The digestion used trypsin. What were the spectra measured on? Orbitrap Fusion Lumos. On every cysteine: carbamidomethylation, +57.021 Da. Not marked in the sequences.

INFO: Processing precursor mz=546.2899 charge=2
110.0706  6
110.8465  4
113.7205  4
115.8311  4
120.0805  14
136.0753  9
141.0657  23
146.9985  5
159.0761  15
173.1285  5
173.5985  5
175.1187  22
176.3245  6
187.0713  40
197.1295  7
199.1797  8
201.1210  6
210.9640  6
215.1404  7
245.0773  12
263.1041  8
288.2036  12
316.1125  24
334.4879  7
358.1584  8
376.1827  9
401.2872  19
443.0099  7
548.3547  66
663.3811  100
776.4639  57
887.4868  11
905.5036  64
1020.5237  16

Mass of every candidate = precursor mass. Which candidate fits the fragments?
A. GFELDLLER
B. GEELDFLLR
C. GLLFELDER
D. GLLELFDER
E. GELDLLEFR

Best fit: B
Matched b and y fragment ions: 2 for A, 9 for B, 1 for C, 1 for D and 3 for E.

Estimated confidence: secure, 99%
Identified fragments:
120.0805	F immonium
159.0761	a2
175.1187	y1
187.0713	b2
263.1041	internal-DF
288.2036	y2
316.1125	b3
358.1584	internal-ELD
401.2872	y3
548.3547	y4
663.3811	y5
776.4639	y6
905.5036	y7